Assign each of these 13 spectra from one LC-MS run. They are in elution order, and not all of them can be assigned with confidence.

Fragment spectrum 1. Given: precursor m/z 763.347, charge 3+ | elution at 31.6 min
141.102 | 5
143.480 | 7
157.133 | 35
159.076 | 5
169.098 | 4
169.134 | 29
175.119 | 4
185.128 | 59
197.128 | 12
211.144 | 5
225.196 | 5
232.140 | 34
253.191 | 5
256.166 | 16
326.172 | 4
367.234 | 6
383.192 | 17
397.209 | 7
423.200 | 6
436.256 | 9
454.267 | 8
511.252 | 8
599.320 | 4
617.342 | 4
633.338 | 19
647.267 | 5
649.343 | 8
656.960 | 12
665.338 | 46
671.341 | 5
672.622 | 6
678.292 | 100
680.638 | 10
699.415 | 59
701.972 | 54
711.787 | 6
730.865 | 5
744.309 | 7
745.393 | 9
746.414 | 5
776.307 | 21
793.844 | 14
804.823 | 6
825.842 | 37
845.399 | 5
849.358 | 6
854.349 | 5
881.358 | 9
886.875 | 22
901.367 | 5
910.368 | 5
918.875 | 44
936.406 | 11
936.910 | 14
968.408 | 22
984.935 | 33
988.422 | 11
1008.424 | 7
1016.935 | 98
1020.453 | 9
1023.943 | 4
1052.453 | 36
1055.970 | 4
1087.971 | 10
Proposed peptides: {"LAAPVE[+57.0215]VEEM[+15.9949]EGDNNRNDGR": "70%"}
Assignments:
  175.12 y1
  232.14 y2
  845.40 y7
  423.20 y7(2+)
  647.27 y11(2+)
  711.79 y12(2+)
  776.31 y13(2+)
  825.84 y14(2+)
  918.88 y15(2+)
  968.41 y16(2+)
  1016.94 y17(2+)
  678.29 y17(3+)
  1052.45 y18(2+)
  701.97 y18(3+)
  1087.97 y19(2+)
  185.13 b2
  256.17 b3
  744.31 y13-64(2+)
  793.84 y14-64(2+)
  886.88 y15-64(2+)
  910.37 y15-17(2+)
  936.41 y16-64(2+)
  984.94 y17-64(2+)
  1008.42 y17-17(2+)
  1020.45 y18-64(2+)
  1055.97 y19-64(2+)
  157.13 a2
  141.10 AP-28 internal
  169.10 AP internal
  169.13 PV-28 internal
  197.13 PV internal
  383.19 PVE[+57.0215] internal
  936.91 y16-64(2+) isotope

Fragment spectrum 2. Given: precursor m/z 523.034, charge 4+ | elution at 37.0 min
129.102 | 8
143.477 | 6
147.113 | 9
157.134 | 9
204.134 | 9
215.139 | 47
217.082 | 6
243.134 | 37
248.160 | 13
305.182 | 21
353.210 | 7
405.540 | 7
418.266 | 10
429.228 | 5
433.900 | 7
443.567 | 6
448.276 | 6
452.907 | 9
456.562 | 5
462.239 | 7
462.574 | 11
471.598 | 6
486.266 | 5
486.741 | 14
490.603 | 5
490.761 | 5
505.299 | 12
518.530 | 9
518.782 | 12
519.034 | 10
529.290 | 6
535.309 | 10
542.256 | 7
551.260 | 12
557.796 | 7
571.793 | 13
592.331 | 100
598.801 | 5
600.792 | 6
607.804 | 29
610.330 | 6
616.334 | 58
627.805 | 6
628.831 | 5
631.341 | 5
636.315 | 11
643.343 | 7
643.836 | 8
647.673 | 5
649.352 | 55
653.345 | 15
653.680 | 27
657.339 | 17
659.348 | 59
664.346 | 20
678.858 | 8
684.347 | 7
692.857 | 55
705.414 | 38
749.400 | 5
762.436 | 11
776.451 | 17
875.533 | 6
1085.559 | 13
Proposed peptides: {"IESEGLRK[+57.0215]EDVAIGSSITK": "30%", "IESEGLRKED[+57.0215]VAIGSSITK": "15%", "IESEGLRKE[+57.0215]DVAIGSSITK": "10%", "IESE[+57.0215]GLRKEDVAIGSSITK": "10%"}
Assignments for the leading candidate:
  147.11 y1
  248.16 y2
  448.28 y4
  535.31 y5
  592.33 y6
  705.41 y7
  353.21 y7(2+)
  776.45 y8
  616.33 y17(3+)
  659.35 y18(3+)
  243.13 b2
  607.80 b10(2+)
  405.54 b10(3+)
  657.34 b11(2+)
  692.86 b12(2+)
  462.24 b12(3+)
  749.40 b13(2+)
  129.10 y1-18
  598.80 b10-18(2+)
  684.35 b12-17(2+)
  215.14 a2
  518.53 precursor-18(4+)
  518.78 precursor-17(4+)
  217.08 ES internal
  462.57 b12(3+) isotope
  519.03 precursor-17(4+) isotope

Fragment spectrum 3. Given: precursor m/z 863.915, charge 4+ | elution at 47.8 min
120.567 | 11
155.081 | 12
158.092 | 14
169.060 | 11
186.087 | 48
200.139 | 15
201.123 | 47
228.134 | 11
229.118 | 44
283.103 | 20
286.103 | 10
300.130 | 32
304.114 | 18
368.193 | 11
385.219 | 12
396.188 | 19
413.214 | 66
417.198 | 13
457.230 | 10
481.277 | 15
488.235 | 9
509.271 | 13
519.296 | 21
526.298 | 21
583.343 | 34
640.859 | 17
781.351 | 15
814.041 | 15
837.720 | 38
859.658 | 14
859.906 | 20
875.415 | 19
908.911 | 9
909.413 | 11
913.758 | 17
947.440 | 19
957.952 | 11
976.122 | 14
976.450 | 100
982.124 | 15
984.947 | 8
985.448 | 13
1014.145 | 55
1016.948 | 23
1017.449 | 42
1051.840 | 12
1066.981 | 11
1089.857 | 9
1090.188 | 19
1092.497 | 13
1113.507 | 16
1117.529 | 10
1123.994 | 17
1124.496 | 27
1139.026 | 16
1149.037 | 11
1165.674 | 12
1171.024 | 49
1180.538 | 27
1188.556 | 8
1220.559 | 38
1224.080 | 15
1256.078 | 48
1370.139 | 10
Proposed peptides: {"NANLISTDIAVDN[-17.0265]DVNM[+15.9949]EEDDKPGPSRPATVR": "35%"}
Assignments:
  519.30 y10(2+)
  1165.67 y11
  583.34 y11(2+)
  640.86 y12(2+)
  957.95 y17(2+)
  1113.51 y20(2+)
  1171.02 y21(2+)
  1220.56 y22(2+)
  814.04 y22(3+)
  1256.08 y23(2+)
  837.72 y23(3+)
  875.42 y24(3+)
  1370.14 y25(2+)
  913.76 y25(3+)
  947.44 y26(3+)
  976.45 y27(3+)
  1014.15 y28(3+)
  1051.84 y29(3+)
  1089.86 y30(3+)
  186.09 b2
  300.13 b3
  413.21 b4
  526.30 b5
  385.22 y7-17(2+)
  1139.03 y21-64(2+)
  1188.56 y22-64(2+)
  1224.08 y23-64(2+)
  169.06 b2-17
  283.10 b3-17
  396.19 b4-17
  509.27 b5-17
  158.09 a2
  859.66 precursor-17(4+)
  155.08 PG internal
  200.14 NL-28 internal
  201.12 IS internal
  228.13 NL internal
  229.12 DI internal
  286.10 STD-18 internal
  304.11 STD internal
  417.20 ISTD internal
  859.91 precursor-17(4+) isotope
  1090.19 y30(3+) isotope

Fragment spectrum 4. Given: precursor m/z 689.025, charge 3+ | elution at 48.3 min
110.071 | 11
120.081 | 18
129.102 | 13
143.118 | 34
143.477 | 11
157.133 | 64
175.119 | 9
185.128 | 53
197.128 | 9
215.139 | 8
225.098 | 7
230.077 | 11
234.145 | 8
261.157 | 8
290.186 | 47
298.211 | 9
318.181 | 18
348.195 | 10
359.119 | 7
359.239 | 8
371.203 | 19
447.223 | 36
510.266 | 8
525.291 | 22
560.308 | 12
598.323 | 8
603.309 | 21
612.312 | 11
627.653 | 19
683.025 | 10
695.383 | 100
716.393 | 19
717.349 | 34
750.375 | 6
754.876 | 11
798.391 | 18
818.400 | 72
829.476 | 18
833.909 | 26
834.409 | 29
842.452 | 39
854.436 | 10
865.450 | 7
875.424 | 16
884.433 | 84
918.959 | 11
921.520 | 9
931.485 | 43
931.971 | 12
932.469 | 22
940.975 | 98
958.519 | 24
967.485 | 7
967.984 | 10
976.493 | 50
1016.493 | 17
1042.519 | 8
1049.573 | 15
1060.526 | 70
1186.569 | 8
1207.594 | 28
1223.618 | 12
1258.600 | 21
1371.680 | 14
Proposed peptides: unknown

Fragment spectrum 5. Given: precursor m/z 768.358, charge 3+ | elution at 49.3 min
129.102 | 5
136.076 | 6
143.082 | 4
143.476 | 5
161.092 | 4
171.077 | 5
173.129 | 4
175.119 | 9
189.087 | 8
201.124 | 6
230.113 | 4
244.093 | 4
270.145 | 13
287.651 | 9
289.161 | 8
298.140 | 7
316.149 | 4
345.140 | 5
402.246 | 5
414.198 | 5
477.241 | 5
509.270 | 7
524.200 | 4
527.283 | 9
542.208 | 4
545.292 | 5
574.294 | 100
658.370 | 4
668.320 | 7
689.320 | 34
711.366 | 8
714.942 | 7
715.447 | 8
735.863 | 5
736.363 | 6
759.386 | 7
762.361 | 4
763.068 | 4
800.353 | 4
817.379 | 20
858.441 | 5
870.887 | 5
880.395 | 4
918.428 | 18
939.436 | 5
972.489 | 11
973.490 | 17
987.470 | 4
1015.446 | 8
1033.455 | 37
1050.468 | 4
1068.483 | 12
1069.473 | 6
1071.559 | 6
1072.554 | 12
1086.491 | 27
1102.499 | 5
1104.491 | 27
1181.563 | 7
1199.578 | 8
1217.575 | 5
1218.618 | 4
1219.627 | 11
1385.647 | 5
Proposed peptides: unidentified

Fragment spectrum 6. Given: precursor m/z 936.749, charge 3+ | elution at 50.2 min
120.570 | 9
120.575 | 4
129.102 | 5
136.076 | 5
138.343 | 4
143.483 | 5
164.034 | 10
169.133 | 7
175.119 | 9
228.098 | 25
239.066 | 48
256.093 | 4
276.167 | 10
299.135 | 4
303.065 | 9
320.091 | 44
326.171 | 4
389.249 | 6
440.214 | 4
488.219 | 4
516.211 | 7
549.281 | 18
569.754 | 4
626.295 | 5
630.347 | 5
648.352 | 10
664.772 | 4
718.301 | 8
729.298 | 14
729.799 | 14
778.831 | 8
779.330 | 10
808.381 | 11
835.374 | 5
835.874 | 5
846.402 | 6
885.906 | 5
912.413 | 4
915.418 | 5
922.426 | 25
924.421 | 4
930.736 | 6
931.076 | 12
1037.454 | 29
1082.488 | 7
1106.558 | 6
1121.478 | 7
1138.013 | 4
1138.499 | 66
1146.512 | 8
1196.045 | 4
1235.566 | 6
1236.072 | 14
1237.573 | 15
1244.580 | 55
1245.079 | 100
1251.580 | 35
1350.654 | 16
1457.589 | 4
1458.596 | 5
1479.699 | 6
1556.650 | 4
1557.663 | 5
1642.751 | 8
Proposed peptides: none found

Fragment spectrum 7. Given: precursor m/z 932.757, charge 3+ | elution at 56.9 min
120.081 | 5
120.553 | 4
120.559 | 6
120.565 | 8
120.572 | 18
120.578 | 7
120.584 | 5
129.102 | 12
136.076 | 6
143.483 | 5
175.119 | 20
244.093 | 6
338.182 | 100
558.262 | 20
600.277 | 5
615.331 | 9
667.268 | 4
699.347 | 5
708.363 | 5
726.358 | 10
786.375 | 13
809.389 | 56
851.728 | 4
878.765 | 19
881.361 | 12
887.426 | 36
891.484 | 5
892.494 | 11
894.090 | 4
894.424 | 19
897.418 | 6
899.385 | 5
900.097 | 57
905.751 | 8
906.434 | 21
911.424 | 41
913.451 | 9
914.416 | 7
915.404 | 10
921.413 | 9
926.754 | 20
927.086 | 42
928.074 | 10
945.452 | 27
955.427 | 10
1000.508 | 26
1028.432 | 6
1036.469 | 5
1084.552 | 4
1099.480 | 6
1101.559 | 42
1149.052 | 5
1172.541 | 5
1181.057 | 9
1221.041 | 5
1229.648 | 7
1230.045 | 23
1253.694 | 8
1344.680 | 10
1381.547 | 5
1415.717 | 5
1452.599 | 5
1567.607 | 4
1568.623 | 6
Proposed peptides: {"NETGRPAT[+79.9663]PTM[+15.9949]EADKTLTSVFDYR": "70%", "NETGRPAT[+79.9663]P[+15.9949]TMEADKTLTSVFDYR": "30%"}
Assignments for the leading candidate:
  175.12 y1
  338.18 y2
  600.28 y4
  699.35 y5
  786.38 y6
  887.43 y7
  1000.51 y8
  1101.56 y9
  1229.65 y10
  615.33 y10(2+)
  1344.68 y11
  1415.72 y12
  708.36 y12(2+)
  945.45 y16(2+)
  851.73 y22(3+)
  244.09 b2
  558.26 b5
  726.36 b7
  1381.55 b12
  1567.61 b14
  955.43 b17(2+)
  1172.54 b21(2+)
  1230.05 b22(2+)
  913.45 y16-64(2+)
  809.39 b8-98
  1181.06 b22-98(2+)
  1221.04 b22-18(2+)
  900.10 precursor-98(3+)
  911.42 precursor-64(3+)
  926.75 precursor-18(3+)
  927.09 precursor-17(3+)
  120.08 Imm-F
  136.08 Imm-Y
  1568.62 b14 isotope

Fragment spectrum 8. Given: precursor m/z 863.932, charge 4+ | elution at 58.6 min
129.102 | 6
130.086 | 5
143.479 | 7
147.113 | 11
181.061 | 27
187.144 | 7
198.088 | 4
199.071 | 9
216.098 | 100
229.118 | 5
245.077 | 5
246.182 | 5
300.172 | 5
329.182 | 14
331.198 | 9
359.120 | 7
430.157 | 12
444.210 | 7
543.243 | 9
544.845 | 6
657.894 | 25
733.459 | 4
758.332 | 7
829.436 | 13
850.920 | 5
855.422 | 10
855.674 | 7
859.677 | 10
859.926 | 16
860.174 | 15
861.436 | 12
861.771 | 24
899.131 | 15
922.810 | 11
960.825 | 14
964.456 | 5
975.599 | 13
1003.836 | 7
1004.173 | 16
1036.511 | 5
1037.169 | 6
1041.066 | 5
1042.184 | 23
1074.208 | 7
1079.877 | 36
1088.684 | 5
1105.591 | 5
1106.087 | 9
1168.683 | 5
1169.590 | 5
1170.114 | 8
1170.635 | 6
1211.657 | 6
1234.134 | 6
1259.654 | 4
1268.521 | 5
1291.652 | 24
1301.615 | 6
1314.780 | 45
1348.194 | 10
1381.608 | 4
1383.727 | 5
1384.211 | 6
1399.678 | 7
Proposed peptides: {"SQLDENAIDEQESYRNM[+15.9949]VPEIGK[+57.0215]NLFLVK": "70%"}
Assignments:
  147.11 y1
  246.18 y2
  733.46 y6
  975.60 y8
  1088.68 y9
  544.85 y9(2+)
  1314.78 y11
  657.89 y11(2+)
  1041.07 y17(2+)
  1105.59 y18(2+)
  1234.13 y20(2+)
  1291.65 y21(2+)
  861.44 y21(3+)
  1348.19 y22(2+)
  899.13 y22(3+)
  922.81 y23(3+)
  960.83 y24(3+)
  1003.84 y25(3+)
  1042.18 y26(3+)
  1079.88 y27(3+)
  216.10 b2
  329.18 b3
  444.21 b4
  758.33 b7
  129.10 y1-18
  130.09 y1-17
  1259.65 y21-64(2+)
  198.09 b2-18
  199.07 b2-17
  859.68 precursor-17(4+)
  229.12 LD internal
  245.08 DE internal
  359.12 DEN internal
  430.16 DENA internal
  859.93 precursor-17(4+) isotope
  860.17 precursor-17(4+) 2nd isotope
  861.77 y21(3+) isotope
  1004.17 y25(3+) isotope
  1106.09 y18(2+) isotope

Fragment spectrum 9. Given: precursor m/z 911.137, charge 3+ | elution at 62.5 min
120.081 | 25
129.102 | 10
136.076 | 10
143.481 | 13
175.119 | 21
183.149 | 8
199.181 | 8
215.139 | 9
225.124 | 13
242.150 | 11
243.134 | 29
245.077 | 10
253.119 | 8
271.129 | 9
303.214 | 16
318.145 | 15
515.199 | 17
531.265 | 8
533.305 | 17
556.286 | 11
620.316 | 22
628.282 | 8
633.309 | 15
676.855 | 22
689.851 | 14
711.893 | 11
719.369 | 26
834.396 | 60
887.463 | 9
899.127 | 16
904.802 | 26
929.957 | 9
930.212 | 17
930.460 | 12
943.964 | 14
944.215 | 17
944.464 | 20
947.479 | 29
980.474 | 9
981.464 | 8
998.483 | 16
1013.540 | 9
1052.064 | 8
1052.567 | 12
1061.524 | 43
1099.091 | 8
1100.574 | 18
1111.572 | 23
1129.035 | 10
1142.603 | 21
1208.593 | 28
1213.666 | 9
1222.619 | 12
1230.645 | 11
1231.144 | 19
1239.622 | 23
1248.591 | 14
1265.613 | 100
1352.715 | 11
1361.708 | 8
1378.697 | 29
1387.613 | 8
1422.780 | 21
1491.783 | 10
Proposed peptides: {"[+43.0058]-EVDEINKQLQLLGFNIDADTEKR": "85%"}
PTMs: carbamylation on the N-terminus
Formula: C117H191N33O42
Backbone bonds with an ion: 13 of 22
Residues whose order the peaks leave open: E1-V2, D3-I5, N6-Q10, A18-D19, T20-E21
Assignments:
  175.12 y1
  303.21 y2
  533.31 y4
  719.37 y6
  834.40 y7
  947.48 y8
  1061.52 y9
  531.27 y9(2+)
  1208.59 y10
  1265.61 y11
  633.31 y11(2+)
  1378.70 y12
  689.85 y12(2+)
  1491.78 y13
  1052.06 y18(2+)
  1230.65 y21(2+)
  930.46 y8-17
  1248.59 y11-17
  981.46 b8-18
  215.14 EI-28 internal
  225.12 EI-18 internal
  242.15 QL internal
  243.13 EI internal
  245.08 DE internal
  120.08 Imm-F
  1052.57 y18(2+) isotope
  1231.14 y21(2+) isotope

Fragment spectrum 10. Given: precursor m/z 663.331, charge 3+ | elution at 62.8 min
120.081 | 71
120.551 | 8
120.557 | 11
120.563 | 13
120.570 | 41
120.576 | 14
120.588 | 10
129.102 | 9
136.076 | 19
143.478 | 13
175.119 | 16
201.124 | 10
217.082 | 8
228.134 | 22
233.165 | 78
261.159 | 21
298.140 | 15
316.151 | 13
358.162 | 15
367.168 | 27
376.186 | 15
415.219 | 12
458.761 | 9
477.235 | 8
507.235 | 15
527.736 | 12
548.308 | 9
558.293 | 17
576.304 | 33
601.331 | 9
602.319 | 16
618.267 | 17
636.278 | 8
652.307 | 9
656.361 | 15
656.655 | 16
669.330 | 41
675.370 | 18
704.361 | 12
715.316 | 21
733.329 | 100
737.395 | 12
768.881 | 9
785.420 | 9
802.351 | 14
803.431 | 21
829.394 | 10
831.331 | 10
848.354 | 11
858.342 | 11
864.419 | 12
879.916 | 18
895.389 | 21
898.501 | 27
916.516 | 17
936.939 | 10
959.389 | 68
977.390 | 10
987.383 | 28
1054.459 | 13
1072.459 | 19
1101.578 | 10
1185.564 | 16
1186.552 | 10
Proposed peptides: {"FLDTVVQLLE[-18.0106]DPENM[+15.9949]AR": "90%"}
PTMs: dehydration on E10 and oxidation on M15
Formula: C87H138N22O29S
Backbone bonds with an ion: 13 of 16
Residues whose order the peaks leave open: F1-L2, N14-A16
Assignments:
  175.12 y1
  507.24 y4
  636.28 y5
  733.33 y6
  367.17 y6(2+)
  848.35 y7
  959.39 y8
  1185.56 y10
  864.42 y15(2+)
  261.16 b2
  376.19 b3
  477.24 b4
  576.30 b5
  675.37 b6
  803.43 b7
  916.52 b8
  618.27 y5-18
  669.33 y6-64
  715.32 y6-18
  358.16 y6-18(2+)
  831.33 y7-17
  895.39 y8-64
  1054.46 y9-18
  527.74 y9-18(2+)
  558.29 b5-18
  785.42 b7-18
  898.50 b8-18
  233.17 a2
  548.31 a5
  201.12 TV internal
  217.08 DT internal
  228.13 VQ internal
  298.14 DTV-18 internal
  316.15 DTV internal
  415.22 DTVV internal
  120.08 Imm-F

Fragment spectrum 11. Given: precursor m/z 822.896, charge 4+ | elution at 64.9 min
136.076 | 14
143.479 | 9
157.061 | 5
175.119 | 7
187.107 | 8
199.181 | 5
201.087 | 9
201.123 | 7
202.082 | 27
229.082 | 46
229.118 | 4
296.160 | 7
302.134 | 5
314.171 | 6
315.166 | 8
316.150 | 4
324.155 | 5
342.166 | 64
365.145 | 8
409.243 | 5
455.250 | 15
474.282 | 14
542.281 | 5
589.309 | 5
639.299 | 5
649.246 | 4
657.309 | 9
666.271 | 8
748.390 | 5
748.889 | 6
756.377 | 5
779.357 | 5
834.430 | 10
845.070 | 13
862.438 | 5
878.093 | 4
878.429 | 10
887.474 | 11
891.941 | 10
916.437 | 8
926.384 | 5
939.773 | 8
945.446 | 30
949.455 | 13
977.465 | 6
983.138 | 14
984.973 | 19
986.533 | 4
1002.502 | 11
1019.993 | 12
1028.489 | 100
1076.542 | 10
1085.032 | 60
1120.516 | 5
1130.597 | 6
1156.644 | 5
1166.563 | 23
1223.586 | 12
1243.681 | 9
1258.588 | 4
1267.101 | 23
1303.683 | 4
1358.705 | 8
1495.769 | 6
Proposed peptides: {"[+42.0106]-ADLLSDVSNYISADDTAHDLKDANIDWLR": "85%"}
PTMs: acetylation on the N-terminus
Formula: C142H218N38O52
Backbone bonds with an ion: 23 of 28
Residues whose order the peaks leave open: A1-D2, T16-A17, A23-I25, W27-L28
Assignments:
  175.12 y1
  474.28 y3
  589.31 y4
  887.47 y7
  1002.50 y8
  1130.60 y9
  1243.68 y10
  1358.71 y11
  1495.77 y12
  748.39 y12(2+)
  834.43 y14(2+)
  891.94 y15(2+)
  949.46 y16(2+)
  984.97 y17(2+)
  1028.49 y18(2+)
  1085.03 y19(2+)
  1166.56 y20(2+)
  1223.59 y21(2+)
  1267.10 y22(2+)
  845.07 y22(3+)
  878.09 y23(3+)
  916.44 y24(3+)
  945.45 y25(3+)
  983.14 y26(3+)
  229.08 b2
  342.17 b3
  455.25 b4
  542.28 b5
  657.31 b6
  756.38 b7
  1120.52 b10
  1258.59 y22-17(2+)
  324.16 b3-18
  639.30 b6-18
  201.09 a2
  314.17 a3
  187.11 VS internal
  201.12 LS internal
  202.08 SN internal
  229.12 DL internal
  302.13 SDV internal
  315.17 KDA internal
  316.15 LSD internal
  365.15 SNY internal
  136.08 Imm-Y
  748.89 y12(2+) isotope
  878.43 y23(3+) isotope

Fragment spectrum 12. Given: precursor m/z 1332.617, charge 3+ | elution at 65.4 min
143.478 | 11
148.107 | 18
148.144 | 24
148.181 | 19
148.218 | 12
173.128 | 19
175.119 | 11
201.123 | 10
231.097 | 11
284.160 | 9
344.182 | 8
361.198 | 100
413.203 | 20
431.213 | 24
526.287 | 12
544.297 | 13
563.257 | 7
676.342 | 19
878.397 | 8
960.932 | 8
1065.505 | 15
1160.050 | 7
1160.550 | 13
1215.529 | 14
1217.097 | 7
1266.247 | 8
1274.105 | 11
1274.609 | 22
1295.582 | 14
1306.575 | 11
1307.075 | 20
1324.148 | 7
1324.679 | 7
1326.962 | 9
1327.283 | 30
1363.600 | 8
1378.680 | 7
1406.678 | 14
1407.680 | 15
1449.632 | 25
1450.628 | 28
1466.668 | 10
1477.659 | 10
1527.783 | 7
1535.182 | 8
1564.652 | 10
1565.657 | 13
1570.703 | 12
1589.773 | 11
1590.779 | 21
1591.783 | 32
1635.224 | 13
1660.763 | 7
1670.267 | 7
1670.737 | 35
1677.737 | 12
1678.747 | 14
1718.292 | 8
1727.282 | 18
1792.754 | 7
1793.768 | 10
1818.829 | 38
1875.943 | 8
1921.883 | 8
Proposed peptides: {"SITEIIAEADNNIPSEQIDKDIDSFSSYSDISDWR + a sodium ion in place of a proton (+21.982 Da) (site open)": "90%"}
Assignments:
  175.12 y1
  361.20 y2
  563.26 y4
  676.34 y5
  878.40 y7
  1215.53 y10
  1449.63 y12
  1564.65 y13
  1677.74 y14
  1792.75 y15
  960.93 y16(2+)
  1295.58 y22(2+)
  201.12 b2
  431.21 b4
  544.30 b5
  1065.51 b10
  1406.68 b13
  1160.05 b21(2+)
  1274.11 b23(2+)
  1660.76 b30(2+)
  284.16 b3-18
  413.20 b4-18
  526.29 b5-18
  173.13 a2
  1378.68 a13
  231.10 TE internal
  344.18 ITE internal
  1160.55 b21(2+) isotope
  1274.61 b23(2+) isotope
  1407.68 b13 isotope
  1450.63 y12 isotope
  1565.66 y13 isotope
  1678.75 y14 isotope
  1793.77 y15 isotope

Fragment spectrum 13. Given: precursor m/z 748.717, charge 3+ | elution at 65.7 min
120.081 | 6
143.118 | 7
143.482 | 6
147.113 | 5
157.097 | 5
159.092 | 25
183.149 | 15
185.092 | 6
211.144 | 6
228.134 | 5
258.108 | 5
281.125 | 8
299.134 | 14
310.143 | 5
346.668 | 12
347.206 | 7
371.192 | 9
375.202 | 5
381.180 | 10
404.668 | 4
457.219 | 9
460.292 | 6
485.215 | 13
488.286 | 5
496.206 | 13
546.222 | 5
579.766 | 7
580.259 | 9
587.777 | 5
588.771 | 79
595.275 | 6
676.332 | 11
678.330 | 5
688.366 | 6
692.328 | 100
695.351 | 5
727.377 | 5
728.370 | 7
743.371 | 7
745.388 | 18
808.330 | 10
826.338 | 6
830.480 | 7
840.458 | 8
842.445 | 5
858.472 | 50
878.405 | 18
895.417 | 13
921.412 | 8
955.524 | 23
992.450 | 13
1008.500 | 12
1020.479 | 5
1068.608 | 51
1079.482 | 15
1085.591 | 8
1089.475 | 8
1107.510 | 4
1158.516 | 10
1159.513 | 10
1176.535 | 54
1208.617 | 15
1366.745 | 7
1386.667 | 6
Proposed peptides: {"GLGFLQEIPIPSNWPVDAM[+31.9898]K": "90%"}
PTMs: dioxidation on M19
Formula: C103H158N24O30S
Backbone bonds with an ion: 16 of 19
Residues whose order the peaks leave open: G1-G3, Q6-E7
Assignments:
  147.11 y1
  310.14 y2
  381.18 y3
  496.21 y4
  595.28 y5
  692.33 y6
  346.67 y6(2+)
  878.41 y7
  992.45 y8
  1079.48 y9
  1176.54 y10
  588.77 y10(2+)
  1386.67 y12
  228.13 b3
  375.20 b4
  488.29 b5
  745.39 b7
  858.47 b8
  955.52 b9
  1068.61 b10
  1366.75 b13
  1158.52 y10-18
  1159.51 y10-17
  579.77 y10-18(2+)
  580.26 y10-17(2+)
  727.38 b7-18
  840.46 b8-18
  143.12 a2
  347.21 a4
  460.29 a5
  830.48 a8
  157.10 PS-28 internal
  183.15 IP-28 internal
  185.09 PS internal
  211.14 IP internal
  258.11 QE internal
  281.13 PSN-18 internal
  299.13 PSN internal
  371.19 LQE internal
  485.22 PSNW internal
  546.22 PVDAM[+31.9898] internal
  695.35 PIPSNW internal
  120.08 Imm-F
  159.09 Imm-W

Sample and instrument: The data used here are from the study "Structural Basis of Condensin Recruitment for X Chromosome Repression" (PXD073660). The sample originates from Caenorhabditis elegans. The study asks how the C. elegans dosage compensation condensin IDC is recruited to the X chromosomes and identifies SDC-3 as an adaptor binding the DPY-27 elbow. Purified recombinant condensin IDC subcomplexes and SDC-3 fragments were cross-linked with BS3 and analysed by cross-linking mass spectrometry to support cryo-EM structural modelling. Conditions of this sample: treatment: BS3 cross-linking; dose: 0.5 mM BS3; extract: in-gel trypsin digest of cross-linked bands. The digestion used trypsin. MS instrument: Orbitrap Ascend.